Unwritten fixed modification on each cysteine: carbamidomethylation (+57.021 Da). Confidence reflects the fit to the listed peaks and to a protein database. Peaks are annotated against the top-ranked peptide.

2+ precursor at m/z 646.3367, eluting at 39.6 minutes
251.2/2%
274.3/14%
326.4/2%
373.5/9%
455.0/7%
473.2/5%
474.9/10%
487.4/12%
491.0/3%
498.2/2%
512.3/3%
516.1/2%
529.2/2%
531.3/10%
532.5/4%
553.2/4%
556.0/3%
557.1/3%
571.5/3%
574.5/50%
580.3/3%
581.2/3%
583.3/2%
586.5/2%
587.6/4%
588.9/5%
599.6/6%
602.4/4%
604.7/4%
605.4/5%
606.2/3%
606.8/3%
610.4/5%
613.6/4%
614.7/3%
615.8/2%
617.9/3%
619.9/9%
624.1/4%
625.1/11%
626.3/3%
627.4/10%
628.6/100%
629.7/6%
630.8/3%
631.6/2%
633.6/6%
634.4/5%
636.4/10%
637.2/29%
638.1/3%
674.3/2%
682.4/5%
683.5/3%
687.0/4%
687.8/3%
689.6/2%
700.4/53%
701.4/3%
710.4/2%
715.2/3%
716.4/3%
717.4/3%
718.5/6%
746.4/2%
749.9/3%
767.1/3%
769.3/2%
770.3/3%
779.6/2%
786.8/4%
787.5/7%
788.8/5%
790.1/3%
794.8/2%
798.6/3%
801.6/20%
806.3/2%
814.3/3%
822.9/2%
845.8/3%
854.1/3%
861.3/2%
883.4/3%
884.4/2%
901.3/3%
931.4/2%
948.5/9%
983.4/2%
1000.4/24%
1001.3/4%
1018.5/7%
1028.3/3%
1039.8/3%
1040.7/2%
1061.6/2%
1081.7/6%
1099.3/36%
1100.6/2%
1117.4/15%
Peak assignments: 274.3 (y2), 373.5 (y3), 474.9 (y8 2+), 487.4 (y4), 531.3 (y9 2+), 574.5 (y5), 605.4 (b5), 637.2 (prec-H2O 2+), 700.4 (b6-H2O), 718.5 (b6), 787.5 (b7-H2O), 801.6 (y7), 948.5 (y8), 1000.4 (b9-H2O), 1001.3 (b9-H2O isotope), 1061.6 (y9)
Leading candidate: ETIM[+15.9949]NLSNVVR (99%)
PTMs: oxidation on M4
Chemical formula: C53H94N16O19S
Error: -1.0 ppm
Bond coverage: 8 of 10
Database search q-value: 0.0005
Source protein: Kinesin-like protein (Tb10.61.1750, Q388B7)
Position in protein: 28-38
Species: Trypanosoma brucei
Stretches of unproven order: E1-T2, V10-R11

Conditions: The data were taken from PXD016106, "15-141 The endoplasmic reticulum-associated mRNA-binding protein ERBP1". Origin (species): Trypanosoma brucei. Sample details: material: bloodstream-form cells, affinity-purified protein complexes; extract: tandem affinity purification eluate. Digestion was done with trypsin. Acquisition details: instrument LTQ Orbitrap, fragmentation CID. The fragment scans are low resolution (about ±0.5 m/z).